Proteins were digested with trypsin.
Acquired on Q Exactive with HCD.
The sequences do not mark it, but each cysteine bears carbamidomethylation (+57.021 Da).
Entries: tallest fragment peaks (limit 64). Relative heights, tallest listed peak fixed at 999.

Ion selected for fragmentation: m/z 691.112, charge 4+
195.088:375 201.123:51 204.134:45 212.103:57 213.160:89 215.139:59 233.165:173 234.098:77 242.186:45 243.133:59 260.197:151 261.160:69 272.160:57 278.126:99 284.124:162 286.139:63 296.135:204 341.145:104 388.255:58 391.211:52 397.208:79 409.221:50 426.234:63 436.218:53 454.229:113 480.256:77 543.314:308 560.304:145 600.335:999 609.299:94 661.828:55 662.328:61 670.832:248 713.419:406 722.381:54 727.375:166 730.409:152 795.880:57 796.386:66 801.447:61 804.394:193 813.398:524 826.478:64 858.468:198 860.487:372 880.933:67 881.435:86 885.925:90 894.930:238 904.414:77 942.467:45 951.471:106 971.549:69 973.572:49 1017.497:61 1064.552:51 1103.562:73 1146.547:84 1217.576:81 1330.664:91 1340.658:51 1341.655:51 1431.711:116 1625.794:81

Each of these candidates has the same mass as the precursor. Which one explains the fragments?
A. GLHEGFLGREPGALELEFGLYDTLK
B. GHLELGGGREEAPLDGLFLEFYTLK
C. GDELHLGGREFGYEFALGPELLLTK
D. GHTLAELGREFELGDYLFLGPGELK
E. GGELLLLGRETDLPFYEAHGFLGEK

Answer D: GHTLAELGREFELGDYLFLGPGELK.

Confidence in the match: 99%
Annotation: 260.197 (y2) | 543.314 (y5) | 272.160 (y5++) | 600.335 (y6) | 713.419 (y7) | 860.487 (y8) | 973.572 (y9) | 195.088 (b2) | 296.135 (b3) | 409.221 (b4) | 480.256 (b5) | 609.299 (b6) | 722.381 (b7) | 1064.552 (b10) | 1340.658 (b12) | 670.832 (b12++) | 727.375 (b13++) | 1625.794 (b15) | 813.398 (b15++) | 894.930 (b16++) | 951.471 (b17++) | 242.186 (y2-H2O) | 560.304 (y10-NH3++) | 278.126 (b3-H2O) | 391.211 (b4-H2O) | 661.828 (b12-H2O++) | 804.394 (b15-H2O++) | 885.925 (b16-H2O++) | 942.467 (b17-H2O++) | 212.103 (internal GPG) | 215.139 (internal TL) | 233.165 (internal LF-CO) | 243.133 (internal EL) | 261.160 (internal LF) | 284.124 (internal PGE) | 286.139 (internal LGD) | 341.145 (internal GPGE) | 397.208 (internal PGEL) | 662.328 (b12-H2O++ M+1) | 1341.655 (b12 M+1)